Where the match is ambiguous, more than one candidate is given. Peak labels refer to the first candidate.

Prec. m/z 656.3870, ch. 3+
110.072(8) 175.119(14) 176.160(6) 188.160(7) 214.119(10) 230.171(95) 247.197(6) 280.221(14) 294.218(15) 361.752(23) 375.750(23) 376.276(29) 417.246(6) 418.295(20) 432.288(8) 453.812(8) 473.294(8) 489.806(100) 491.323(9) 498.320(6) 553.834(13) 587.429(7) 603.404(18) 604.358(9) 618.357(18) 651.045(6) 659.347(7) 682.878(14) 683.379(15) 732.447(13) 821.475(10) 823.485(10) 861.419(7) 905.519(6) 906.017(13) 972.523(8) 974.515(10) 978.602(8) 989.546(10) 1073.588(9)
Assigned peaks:
* 376.276 = y1+
* 603.404 = y3+
* 732.447 = y4+
* 989.546 = y6+
* 587.429 = b1+
* 294.218 = b1++
* 375.750 = b2++
* 432.288 = b3++
* 978.602 = b4+
* 489.806 = b4++
* 553.834 = b5++
* 618.357 = b6++
* 682.878 = b7++
* 473.294 = y2-NH3+
* 972.523 = y6-NH3+
* 230.171 = cleaved tag
* 683.379 = b7++ iso1
Peptide matches:
1. (tmt)-K(tmt)YIDQEELNK(tmt) | very strong
PTMs: a TMT 6/10/11-plex tag on the N-terminus, a TMT 6/10/11-plex tag on K1 and a TMT 6/10/11-plex tag on K10; Calculated mass: 1966.1344 Da; Mass error: +2.4 ppm; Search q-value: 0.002; Neutral mass: 1966.139 Da

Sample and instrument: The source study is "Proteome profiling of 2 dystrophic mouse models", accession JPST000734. The material is from Mus musculus. The proteins underwent trypsin digestion. Spectra from Q Exactive, fragmentation method HCD.